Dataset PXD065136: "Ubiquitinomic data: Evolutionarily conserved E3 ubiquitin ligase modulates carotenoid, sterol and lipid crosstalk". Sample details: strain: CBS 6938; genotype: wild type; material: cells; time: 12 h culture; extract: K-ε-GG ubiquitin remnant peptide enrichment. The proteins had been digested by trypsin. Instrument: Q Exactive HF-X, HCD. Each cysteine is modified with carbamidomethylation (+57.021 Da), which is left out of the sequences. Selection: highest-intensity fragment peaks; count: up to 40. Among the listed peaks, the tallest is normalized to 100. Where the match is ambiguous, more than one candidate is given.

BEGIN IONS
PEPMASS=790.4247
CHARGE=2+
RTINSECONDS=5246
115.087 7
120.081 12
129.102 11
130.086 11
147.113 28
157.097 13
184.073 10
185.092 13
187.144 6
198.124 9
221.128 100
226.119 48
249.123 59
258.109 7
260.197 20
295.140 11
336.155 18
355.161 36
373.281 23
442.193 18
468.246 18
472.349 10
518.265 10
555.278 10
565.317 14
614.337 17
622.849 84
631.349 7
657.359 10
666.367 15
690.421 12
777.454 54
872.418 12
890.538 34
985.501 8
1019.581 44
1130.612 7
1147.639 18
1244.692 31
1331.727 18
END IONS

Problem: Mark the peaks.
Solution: y1 = 147.113, y2 = 260.197, y3 = 373.281, y4 = 472.349, y6 = 690.421, y7 = 777.454, y8 = 890.538, y9 = 1019.581, y10 = 1147.639, y11 = 1244.692, y11^2 = 622.849, y12 = 1331.727, y12^2 = 666.367, b2 = 249.123, b3 = 336.155, y1-H2O = 129.102, y1-NH3 = 130.086, y10-NH3 = 1130.612, y10-H2O^2 = 565.317, y11-NH3^2 = 614.337, y12-H2O^2 = 657.359, b8-H2O = 872.418, a2 = 221.128, int(SP-CO) = 157.097, int(SP) = 185.092, int(PQ-CO) = 198.124, int(PQ) = 226.119, int(QE) = 258.109, int(PQE) = 355.161, int(SPQE) = 442.193, int(PQEI) = 468.246, int(PQEIS) = 555.278, imm. F = 120.081

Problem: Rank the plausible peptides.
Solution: TFSPQEISSMVLIK, 99%

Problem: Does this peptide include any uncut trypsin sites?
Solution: There are none.

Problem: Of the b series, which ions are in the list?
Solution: b2 and b3.

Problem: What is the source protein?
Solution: non-chaperonin molecular chaperone ATPase (A0A0F7ST05), residues 117 to 130.

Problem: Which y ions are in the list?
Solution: y1, y2, y3, y4, y6, y7, y8, y9, y10, y11 and y12.